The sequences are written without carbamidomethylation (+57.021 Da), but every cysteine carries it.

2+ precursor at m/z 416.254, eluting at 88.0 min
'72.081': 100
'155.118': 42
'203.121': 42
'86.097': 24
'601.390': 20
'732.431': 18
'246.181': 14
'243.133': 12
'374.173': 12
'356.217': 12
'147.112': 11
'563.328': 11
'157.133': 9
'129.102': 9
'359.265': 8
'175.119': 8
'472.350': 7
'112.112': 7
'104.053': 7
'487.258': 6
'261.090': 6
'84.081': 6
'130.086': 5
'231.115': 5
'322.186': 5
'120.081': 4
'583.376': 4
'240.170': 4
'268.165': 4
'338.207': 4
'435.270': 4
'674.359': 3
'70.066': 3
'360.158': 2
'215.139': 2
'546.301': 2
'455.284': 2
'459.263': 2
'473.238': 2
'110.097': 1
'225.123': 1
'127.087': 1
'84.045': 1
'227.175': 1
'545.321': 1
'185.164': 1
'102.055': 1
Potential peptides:
- VMELLVK, probability 0.99
Modified residues: none
Chemical formula: C38H70N8O10S
Protein: Ankyrin-2 (Ank2, Q8C8R3)
Protein positions: 413-419
Observed mass: 830.493 Da
Fragment annotation: 72.081 [imm(V)], 84.045 [imm(E-H2O)], 84.081 [imm(K-NH3)], 86.097 [imm(L/I)], 102.055 [imm(E)], 104.053 [imm(M)], 129.102 [y1-H2O+], 130.086 [y1-NH3+], 147.112 [y1+], 203.121 [a2+], 215.139 [int. EL-CO], 225.123 [int. EL-H2O], 227.175 [int. LL], 231.115 [b2+], 243.133 [int. EL], 246.181 [y2+], 261.090 [int. ME], 338.207 [int. ELL-H2O], 356.217 [int. ELL], 359.265 [y3+], 360.158 [b3+], 374.173 [int. MEL], 455.284 [int. ELLV], 472.350 [y4+], 473.238 [b4+], 487.258 [int. MELL], 583.376 [y5-H2O+], 601.390 [y5+], 732.431 [y6+]

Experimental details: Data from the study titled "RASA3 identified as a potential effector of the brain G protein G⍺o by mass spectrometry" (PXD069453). The sample was sourced from Mus musculus. The sample: material: whole brain lysate immunoprecipitate; treatment: control IgG IP; extract: gel plug in-gel tryptic digest. The peptides come from proteins digested with trypsin. MS used: Q Exactive Plus.